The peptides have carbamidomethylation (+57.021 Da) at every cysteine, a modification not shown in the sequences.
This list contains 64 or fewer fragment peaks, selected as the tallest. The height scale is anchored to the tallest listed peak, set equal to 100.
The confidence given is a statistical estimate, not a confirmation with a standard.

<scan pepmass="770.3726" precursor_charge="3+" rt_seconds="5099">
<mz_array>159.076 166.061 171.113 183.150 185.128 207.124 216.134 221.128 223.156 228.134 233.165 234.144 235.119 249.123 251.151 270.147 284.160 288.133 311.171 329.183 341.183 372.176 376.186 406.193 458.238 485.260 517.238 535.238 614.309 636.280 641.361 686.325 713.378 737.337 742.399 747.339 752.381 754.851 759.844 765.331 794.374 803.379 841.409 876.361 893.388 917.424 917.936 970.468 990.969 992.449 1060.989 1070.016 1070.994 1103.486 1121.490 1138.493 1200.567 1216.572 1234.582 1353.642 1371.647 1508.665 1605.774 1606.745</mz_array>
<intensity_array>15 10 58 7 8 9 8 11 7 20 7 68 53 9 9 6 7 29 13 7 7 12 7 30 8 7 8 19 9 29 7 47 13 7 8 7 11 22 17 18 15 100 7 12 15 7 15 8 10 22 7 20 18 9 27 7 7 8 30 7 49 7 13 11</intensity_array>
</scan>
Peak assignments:
ion	m/z
int GT	159.076
b2	171.113
int PH-CO	207.124
y2-H2O	216.134
int TF-CO	221.128
int HL-CO	223.156
b3	228.134
y2	234.144
int PH	235.119
int TF	249.123
int HL	251.151
b4-H2O	311.171
b4	329.183
int PHH	372.176
int FLD	376.186
y4	406.193
b5-H2O	458.238
int PHHL	485.260
y5	535.238
int PHHLE	614.309
y6	636.280
y12(2+)	686.325
int PHHLEV	713.378
y13(2+)	754.851
y7	765.331
y14-H2O(2+)	794.374
y14(2+)	803.379
y8-NH3	876.361
y8	893.388
y16(2+)	917.424
y17(2+)	990.969
y9	992.449
y19-H2O(2+)	1060.989
y19(2+)	1070.016
y10-H2O	1103.486
y10	1121.490
y11-H2O	1216.572
y11	1234.582
y12-H2O	1353.642
y12	1371.647
y14	1605.774
Rank 1: GIGTFLDPHHLEVQETEGDSK (secure, 99%)
Modifications: none | Monoisotopic mass: 2308.0972 Da | Mass error: -0.5 ppm | Backbone bonds with an ion: 16 of 20 | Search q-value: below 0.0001 | Protein match: Dihydrolipoyl dehydrogenase (lpdA, Q1LP41) | Protein positions: 227-247 | Residues whose order the peaks leave open: G1-I2, L6-D7, G18-D19, S20-K21

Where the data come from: Species of origin: Cupriavidus metallidurans CH34. Conditions of this sample: medium: Tris-buffered mineral salt medium with sodium gluconate. Enzyme: trypsin. Instrument: Orbitrap Exploris 480 (fragmentation by HCD).